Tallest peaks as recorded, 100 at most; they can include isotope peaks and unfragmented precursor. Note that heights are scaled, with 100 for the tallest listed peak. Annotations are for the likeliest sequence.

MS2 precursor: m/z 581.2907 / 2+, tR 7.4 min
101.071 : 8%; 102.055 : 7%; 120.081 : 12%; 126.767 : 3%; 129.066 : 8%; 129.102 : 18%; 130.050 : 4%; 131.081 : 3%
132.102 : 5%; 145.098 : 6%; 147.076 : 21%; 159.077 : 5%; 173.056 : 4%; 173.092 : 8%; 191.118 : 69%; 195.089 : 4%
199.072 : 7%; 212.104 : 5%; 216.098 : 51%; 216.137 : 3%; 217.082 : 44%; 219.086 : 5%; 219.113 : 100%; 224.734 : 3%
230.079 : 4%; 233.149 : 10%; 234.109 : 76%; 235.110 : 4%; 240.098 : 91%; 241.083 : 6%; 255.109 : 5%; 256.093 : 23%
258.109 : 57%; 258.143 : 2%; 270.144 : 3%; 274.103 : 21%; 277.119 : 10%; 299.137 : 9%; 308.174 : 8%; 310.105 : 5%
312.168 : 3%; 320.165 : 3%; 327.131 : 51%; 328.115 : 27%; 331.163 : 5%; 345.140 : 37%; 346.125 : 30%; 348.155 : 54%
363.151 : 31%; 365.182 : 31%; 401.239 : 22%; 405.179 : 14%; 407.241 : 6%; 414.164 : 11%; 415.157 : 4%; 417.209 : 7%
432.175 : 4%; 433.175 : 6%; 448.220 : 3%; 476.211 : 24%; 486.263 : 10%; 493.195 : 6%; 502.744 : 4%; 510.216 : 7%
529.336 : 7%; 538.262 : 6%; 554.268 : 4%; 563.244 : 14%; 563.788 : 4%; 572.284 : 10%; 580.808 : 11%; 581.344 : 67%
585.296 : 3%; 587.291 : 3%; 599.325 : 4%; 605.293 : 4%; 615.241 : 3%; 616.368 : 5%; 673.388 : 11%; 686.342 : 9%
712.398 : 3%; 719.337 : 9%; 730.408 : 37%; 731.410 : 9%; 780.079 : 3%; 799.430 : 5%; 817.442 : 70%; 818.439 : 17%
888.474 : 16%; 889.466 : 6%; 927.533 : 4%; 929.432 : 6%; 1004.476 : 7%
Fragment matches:
* 132.102 = y1
* 233.149 = y2
* 401.239 = y4
* 529.336 = y5
* 616.368 = y6
* 673.388 = y7
* 730.408 = y8
* 817.442 = y9
* 888.474 = y10
* 173.056 = b2
* 274.103 = b3
* 345.140 = b4
* 432.175 = b5
* 929.432 = b11
* 712.398 = y8-H2O
* 799.430 = y9-H2O
* 486.263 = y11-H2O^2
* 256.093 = b3-H2O
* 327.131 = b4-H2O
* 414.164 = b5-H2O
* 615.241 = b8-H2O
* 572.284 = p-H2O^2
* 216.098 = ASG internal
* 270.144 = PAT internal
* 731.410 = y8 isotope
* 818.439 = y9 isotope
Proposed peptide: GDTASGGSKPATL - 99%
PTMs: none
Precursor mass error: -0.4 ppm
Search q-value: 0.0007
Precursor neutral mass: 1160.567 Da
Stretches of unproven order: G1-D2, P10-A11

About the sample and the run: Recorded for this sample: organism: Desulfofundulus kuznetsovii; strain: TPOSR; material: cells; genotype: wild type; treatment: electron donor: butanol; dose: 5 mM; medium: sulfate basal medium with cobalt and vitamin B12; time: mid-exponential phase; setting: 55 °C. The proteins were cleaved with trypsin. Note that the data were acquired on Orbitrap Exploris 480 with HCD fragmentation.